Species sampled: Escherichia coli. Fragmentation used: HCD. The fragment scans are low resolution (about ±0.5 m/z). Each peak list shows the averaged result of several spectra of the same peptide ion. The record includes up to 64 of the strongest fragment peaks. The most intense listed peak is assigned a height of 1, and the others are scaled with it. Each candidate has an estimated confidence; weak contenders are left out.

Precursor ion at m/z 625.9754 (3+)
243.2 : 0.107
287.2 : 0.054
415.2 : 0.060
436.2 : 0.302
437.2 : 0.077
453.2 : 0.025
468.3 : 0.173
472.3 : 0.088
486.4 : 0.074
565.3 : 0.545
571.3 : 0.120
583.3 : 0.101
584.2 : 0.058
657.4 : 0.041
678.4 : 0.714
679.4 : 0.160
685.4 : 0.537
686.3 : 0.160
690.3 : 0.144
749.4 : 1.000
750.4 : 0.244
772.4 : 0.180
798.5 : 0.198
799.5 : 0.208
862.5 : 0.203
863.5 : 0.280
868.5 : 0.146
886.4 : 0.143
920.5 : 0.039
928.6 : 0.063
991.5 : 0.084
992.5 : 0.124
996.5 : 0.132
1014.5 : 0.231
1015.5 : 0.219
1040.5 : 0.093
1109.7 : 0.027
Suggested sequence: ALTEANGDIELAIENM[Oxidation]R, 0.99
Calculated monoisotopic mass: 1874.9044 Da
Share of listed intensity explained: 63%
Bond coverage: 10 of 16
Identified fragments: 436.2 (y(3)), 565.3 (y(4)), 678.4 (y(5)), 749.4 (y(6)), 862.5 (y(7)), 991.5 (y(8)), 415.2 (b(4)), 486.4 (b(5)), 657.4 (b(7)), 772.4 (b(8)), 1014.5 (b(10)), 468.3 (b(5)-H2O), 583.3 (b(6)-NH3), 868.5 (b(9)-NH3), 996.5 (b(10)-H2O), 1109.7 (b(11)-H2O), 437.2 (y(3) iso1), 679.4 (y(5) iso1), 750.4 (y(6) iso1)